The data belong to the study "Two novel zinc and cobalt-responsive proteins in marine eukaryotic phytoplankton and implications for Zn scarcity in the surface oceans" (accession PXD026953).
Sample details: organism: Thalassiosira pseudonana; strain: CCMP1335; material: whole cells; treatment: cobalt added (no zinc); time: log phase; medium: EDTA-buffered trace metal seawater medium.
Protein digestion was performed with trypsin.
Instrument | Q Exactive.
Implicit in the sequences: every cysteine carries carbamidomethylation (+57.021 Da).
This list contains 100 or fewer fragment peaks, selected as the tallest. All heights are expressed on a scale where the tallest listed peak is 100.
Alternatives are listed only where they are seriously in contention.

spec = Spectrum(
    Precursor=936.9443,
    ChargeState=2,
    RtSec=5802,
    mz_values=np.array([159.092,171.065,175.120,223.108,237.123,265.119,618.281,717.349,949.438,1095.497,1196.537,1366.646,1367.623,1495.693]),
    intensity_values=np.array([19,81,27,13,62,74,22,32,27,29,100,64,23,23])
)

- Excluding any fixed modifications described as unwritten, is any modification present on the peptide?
  None.

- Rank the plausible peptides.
  TYLEGLTFCAVEQGER, high, 99%

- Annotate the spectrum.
  175.120: y(1)
237.123: a(2)
265.119: b(2)
618.281: y(5)
717.349: y(6)
1095.497: y(9)
1196.537: y(10)
1366.646: y(12)
1495.693: y(13)

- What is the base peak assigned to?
  That peak, m/z 1196.537, is y(10): the last 10 residues (TFCAVEQGER), charge 1+.

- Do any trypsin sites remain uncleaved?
  The peptide contains none.

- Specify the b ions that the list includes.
  b2.